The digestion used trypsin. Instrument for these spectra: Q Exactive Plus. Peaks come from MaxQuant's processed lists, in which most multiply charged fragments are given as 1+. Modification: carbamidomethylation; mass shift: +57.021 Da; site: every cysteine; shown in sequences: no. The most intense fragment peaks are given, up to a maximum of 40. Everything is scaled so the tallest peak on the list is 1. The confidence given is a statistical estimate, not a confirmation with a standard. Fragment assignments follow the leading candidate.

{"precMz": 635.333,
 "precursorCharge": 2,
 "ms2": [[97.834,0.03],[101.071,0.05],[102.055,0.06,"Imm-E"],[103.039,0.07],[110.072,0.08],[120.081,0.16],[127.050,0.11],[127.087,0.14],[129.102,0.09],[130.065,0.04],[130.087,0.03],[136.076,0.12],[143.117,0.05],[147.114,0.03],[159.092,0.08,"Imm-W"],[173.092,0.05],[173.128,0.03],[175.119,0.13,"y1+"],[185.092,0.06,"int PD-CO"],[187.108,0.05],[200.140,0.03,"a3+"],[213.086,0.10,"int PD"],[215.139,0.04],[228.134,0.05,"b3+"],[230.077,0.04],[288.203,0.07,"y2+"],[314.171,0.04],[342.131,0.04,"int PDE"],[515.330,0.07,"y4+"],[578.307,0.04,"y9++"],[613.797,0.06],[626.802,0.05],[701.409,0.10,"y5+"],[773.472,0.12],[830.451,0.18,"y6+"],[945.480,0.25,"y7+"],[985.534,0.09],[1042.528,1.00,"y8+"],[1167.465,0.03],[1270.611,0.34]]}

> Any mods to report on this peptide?
Modifications to report: none.

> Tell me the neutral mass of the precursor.
The neutral mass is 1268.651 Da, from (m/z − 1.00728) × 2.

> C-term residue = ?
Arginine, i.e. R.

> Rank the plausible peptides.
GGIPDEWNLLR, firm, 99%

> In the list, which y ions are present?
y1, y2, y4, y5, y6, y7, y8 and y9.

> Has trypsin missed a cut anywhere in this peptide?
Missed sites: 0.

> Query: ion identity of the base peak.
For m/z 1042.528, the assignment is y8+: the last 8 residues (PDEWNLLR), charge 1+.